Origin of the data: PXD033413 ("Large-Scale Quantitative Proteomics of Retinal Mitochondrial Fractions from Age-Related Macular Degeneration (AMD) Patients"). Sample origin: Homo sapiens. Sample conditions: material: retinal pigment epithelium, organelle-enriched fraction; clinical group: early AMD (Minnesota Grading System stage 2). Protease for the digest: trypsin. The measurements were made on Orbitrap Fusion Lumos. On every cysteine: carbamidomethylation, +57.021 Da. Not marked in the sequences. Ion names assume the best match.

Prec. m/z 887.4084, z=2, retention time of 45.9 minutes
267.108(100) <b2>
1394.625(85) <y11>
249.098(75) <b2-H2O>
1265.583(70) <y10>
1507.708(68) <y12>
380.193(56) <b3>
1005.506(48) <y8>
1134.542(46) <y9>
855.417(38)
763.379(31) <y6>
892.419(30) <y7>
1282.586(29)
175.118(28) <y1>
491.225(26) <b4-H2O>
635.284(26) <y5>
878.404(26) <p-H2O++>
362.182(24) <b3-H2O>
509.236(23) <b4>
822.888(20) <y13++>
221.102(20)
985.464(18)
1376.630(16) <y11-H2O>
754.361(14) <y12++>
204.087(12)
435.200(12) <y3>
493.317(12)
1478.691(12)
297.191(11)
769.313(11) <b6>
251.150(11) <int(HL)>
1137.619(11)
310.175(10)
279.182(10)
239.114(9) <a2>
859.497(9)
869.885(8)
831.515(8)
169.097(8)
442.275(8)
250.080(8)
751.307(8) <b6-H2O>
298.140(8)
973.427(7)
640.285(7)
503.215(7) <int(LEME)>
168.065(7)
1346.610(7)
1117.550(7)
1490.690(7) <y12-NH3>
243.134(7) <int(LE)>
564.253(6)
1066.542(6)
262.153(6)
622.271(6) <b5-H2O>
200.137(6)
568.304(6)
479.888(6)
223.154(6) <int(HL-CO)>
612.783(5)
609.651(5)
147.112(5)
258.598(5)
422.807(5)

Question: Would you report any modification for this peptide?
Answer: Nope.

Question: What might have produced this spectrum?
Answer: EHLEMELEKAEMER [0.99]

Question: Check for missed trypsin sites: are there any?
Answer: Cleavage did not occur after K9; the total is 1.

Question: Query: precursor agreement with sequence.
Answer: -2.9 ppm, based on a calculated m/z of 887.4109.

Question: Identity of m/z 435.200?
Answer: m/z 435.200 corresponds to y3, i.e. the last 3 residues (MER), charge 1+.

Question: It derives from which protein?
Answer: Kinectin (KTN1, Q86UP2), residues 1207 to 1220.